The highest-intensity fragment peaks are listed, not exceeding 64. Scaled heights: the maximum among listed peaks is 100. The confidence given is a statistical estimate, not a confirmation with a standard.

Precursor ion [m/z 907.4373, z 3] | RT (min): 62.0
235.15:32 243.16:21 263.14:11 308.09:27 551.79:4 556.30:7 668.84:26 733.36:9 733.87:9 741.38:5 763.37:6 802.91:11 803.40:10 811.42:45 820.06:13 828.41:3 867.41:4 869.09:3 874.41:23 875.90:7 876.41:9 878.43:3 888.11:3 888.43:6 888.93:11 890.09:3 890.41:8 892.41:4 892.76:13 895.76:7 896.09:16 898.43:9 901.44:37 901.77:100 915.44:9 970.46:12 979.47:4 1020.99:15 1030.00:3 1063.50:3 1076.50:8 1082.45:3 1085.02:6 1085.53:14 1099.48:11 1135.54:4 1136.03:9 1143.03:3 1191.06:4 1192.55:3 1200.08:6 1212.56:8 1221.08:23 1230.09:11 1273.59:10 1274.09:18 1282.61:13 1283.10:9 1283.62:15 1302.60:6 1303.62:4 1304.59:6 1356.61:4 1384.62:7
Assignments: 551.79 y(11)++, 668.84 y(13)++, 733.36 y(14)++, 811.42 y(15)++, 820.06 y(23)+++, 874.41 y(24)+++, 263.14 b(2), 1099.48 b(10), 1384.62 b(12), 1273.59 b(24)++, 556.30 y(5)-NH3, 741.38 y(7)-NH3, 828.41 y(8)-NH3, 915.44 y(9)-NH3, 802.91 y(15)-NH3++, 888.43 y(17)-H2O++, 888.93 y(17)-NH3++, 970.46 y(18)-NH3++, 1020.99 y(19)-NH3++, 1085.02 y(20)-NH3++, 1135.54 y(21)-NH3++, 1192.55 y(22)-NH3++, 1221.08 y(23)-NH3++, 1302.60 y(24)-NH3++, 1082.45 b(10)-NH3, 235.15 a(2), 901.44 p-H2O+++, 901.77 p-NH3+++, 733.87 y(14)++ M+1, 1085.53 y(20)-NH3++ M+1, 1136.03 y(21)-NH3++ M+1, 1274.09 b(24)++ M+1
Top hit: VYGNTQTYGDRESFGLSSNAGANRR (prob. 90%)
PTMs: none
Molecular formula: C113H174N38O41
Calculated monoisotopic mass: 2719.2699 Da
Matched intensity: 66%
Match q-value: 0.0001
Source protein: Putative conserved secreted protein (A0A4D5RCR3)
Location: 88-112
Precursor neutral mass: 2719.290 Da
Order not fixed by the main ion series: G3-D10, S13-F14, G15-R24

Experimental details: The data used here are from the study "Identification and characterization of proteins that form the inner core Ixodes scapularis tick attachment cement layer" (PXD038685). Species listed for the study: Ixodes scapularis and Oryctolagus cuniculus. Laser-captured cement from skin cryosections extracted in urea buffer, reduced (TCEP), alkylated (iodoacetamide), trypsin-digested in solution; nanoflow reversed-phase C18 LC-MS/MS on Easy NanoLC II with Q Exactive, searched against tick and rabbit proteins. Sample details: extract: urea protein extract, trypsin digest. For digestion, trypsin was used. Instrument used: Q Exactive HF.